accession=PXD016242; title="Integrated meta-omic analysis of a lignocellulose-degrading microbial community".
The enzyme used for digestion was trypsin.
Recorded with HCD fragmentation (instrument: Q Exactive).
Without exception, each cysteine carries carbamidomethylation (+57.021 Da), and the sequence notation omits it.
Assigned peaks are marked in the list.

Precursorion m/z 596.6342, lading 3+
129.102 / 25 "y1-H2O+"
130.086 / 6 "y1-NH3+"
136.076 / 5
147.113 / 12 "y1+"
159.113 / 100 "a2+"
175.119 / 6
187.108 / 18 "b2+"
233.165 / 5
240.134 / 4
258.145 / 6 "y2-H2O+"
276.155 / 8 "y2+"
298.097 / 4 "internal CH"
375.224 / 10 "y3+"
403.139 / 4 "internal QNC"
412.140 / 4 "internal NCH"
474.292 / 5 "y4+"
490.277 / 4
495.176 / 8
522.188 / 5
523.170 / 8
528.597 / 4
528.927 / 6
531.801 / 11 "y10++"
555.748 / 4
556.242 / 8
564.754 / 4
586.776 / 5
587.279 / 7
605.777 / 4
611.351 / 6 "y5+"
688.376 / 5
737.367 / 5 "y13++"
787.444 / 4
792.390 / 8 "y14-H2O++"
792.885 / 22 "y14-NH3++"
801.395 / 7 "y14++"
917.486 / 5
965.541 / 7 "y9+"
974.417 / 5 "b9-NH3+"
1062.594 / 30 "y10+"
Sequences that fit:
* SVQNCHPPASVHVVEK | 99%
Mods: only the fixed ones
Intensity explained: 75%
Bonds covered: 9 of 15
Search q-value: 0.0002
Protein match: PAC domain-containing protein (SAMN05660923_01359, A0A1H2X6M1)
Protein's organism: Tepidimicrobium xylanilyticum
Precursor neutral mass: 1786.881 Da